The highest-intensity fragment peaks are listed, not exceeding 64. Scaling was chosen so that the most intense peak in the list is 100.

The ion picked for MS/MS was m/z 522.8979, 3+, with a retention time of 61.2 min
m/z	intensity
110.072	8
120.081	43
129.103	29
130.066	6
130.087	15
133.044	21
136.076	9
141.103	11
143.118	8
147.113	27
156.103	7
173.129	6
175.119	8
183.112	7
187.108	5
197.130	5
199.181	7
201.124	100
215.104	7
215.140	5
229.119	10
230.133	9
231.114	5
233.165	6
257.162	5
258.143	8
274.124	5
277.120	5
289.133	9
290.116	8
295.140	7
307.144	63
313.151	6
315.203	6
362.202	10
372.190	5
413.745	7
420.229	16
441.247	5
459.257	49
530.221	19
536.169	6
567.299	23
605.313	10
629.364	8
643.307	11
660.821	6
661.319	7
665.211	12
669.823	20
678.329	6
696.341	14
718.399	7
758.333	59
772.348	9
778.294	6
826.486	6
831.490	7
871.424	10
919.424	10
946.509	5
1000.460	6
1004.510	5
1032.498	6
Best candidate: AGPGSLELC(+57.02)GLPSQK + an iron(III) ion in place of three protons (+52.911 Da) (site open)
Reliability: 40%
Observed mass: 1565.672 Da
Peak annotations: 459.26 y4, 129.10 y1-H2O, 147.11 y1, 133.04 imm(C(cam)), 130.09 y1-NH3, 665.21 b7, 362.20 y3, 230.13 y4(2+), 629.36 y6, 258.14 y2-NH3, 778.29 b8, 441.25 y4-H2O, 257.16 y2-H2O

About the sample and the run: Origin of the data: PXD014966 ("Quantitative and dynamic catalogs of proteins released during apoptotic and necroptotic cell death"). Taxonomy: Homo sapiens. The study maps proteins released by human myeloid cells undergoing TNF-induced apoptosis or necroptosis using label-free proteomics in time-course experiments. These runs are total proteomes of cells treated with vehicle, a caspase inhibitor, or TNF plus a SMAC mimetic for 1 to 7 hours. Conditions of this sample: time: 1 h; method: label-free. Cleavage enzyme: trypsin. Peptides were fragmented with HCD.